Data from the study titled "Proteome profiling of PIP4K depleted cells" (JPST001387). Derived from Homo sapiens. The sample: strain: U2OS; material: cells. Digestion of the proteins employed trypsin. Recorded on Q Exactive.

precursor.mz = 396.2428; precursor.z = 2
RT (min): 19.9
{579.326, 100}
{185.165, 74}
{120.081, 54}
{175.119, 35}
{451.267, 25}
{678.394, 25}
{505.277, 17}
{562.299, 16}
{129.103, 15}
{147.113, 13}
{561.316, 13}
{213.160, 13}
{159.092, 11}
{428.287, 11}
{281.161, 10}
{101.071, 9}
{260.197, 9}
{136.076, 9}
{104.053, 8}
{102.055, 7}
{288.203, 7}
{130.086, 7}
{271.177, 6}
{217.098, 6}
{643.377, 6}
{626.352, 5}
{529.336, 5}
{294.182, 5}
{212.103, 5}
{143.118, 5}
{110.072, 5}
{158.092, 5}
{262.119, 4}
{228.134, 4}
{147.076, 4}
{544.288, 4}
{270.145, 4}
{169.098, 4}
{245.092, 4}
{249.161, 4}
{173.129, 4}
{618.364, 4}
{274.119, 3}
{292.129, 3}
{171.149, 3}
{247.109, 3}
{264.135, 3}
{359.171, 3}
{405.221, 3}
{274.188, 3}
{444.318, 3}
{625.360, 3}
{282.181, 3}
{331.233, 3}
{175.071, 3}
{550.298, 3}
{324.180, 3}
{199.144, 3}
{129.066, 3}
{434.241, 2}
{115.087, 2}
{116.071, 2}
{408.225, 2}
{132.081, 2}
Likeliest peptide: LKAANFK (prob. 75%); or INKAAFK (prob. 20%)
Peak identities, taking the likeliest candidate:
{579.326, 100} [unassigned]
{185.165, 74} [unassigned]
{120.081, 54} [immonium F]
{175.119, 35} [unassigned]
{451.267, 25} [unassigned]
{678.394, 25} [y6]
{505.277, 17} [unassigned]
{562.299, 16} [unassigned]
{129.103, 15} [y1-H2O]
{147.113, 13} [y1]
{561.316, 13} [unassigned]
{213.160, 13} [unassigned]
{159.092, 11} [unassigned]
{428.287, 11} [unassigned]
{281.161, 10} [unassigned]
{101.071, 9} [unassigned]
{260.197, 9} [unassigned]
{136.076, 9} [unassigned]
{104.053, 8} [unassigned]
{102.055, 7} [unassigned]
{288.203, 7} [unassigned]
{130.086, 7} [y1-NH3]
{271.177, 6} [unassigned]
{217.098, 6} [unassigned]
{643.377, 6} [unassigned]
{626.352, 5} [unassigned]
{529.336, 5} [unassigned]
{294.182, 5} [y2]
{212.103, 5} [unassigned]
{143.118, 5} [unassigned]
{110.072, 5} [unassigned]
{158.092, 5} [unassigned]
{262.119, 4} [unassigned]
{228.134, 4} [unassigned]
{147.076, 4} [unassigned]
{544.288, 4} [unassigned]
{270.145, 4} [unassigned]
{169.098, 4} [unassigned]
{245.092, 4} [unassigned]
{249.161, 4} [unassigned]
{173.129, 4} [unassigned]
{618.364, 4} [unassigned]
{274.119, 3} [unassigned]
{292.129, 3} [unassigned]
{171.149, 3} [unassigned]
{247.109, 3} [unassigned]
{264.135, 3} [unassigned]
{359.171, 3} [unassigned]
{405.221, 3} [unassigned]
{274.188, 3} [unassigned]
{444.318, 3} [unassigned]
{625.360, 3} [unassigned]
{282.181, 3} [unassigned]
{331.233, 3} [unassigned]
{175.071, 3} [unassigned]
{550.298, 3} [y5]
{324.180, 3} [unassigned]
{199.144, 3} [unassigned]
{129.066, 3} [unassigned]
{434.241, 2} [unassigned]
{115.087, 2} [unassigned]
{116.071, 2} [unassigned]
{408.225, 2} [y3]
{132.081, 2} [unassigned]